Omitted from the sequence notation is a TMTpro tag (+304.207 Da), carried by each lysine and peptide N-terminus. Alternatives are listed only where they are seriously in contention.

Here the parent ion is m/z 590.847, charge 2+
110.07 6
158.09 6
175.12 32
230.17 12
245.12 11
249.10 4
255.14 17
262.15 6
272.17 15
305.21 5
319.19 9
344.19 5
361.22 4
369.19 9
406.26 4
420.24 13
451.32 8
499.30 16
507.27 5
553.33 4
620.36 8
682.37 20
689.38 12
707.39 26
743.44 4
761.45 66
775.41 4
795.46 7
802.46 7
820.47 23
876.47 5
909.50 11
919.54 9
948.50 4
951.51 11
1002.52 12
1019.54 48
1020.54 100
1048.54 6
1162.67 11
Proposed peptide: DSLSLVSR (prob. 99%)
Modifications: only the fixed ones
Formula: C44[13C]7H90N12[15N]2O17
Monoisotopic mass: 1179.6784 Da
Share of listed intensity explained: 41%
Backbone bonds with an ion: 7 of 7
Observed mass: 1179.679 Da
Marked peaks: 158.09 [y1-NH3], 175.12 [y1], 245.12 [y2-NH3], 262.15 [y2], 305.21 [intact tag], 344.19 [y3-NH3], 361.22 [y3], 420.24 [b1], 507.27 [b2], 620.36 [b3], 689.38 [b4-H2O], 707.39 [b4], 743.44 [y7-H2O], 761.45 [y7], 802.46 [b5-H2O], 820.47 [b5], 919.54 [b6]

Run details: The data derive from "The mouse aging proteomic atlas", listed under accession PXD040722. Taxonomy: Mus musculus. The digest was prepared with trypsin. Tandem mass spectra were obtained on Orbitrap Fusion Lumos.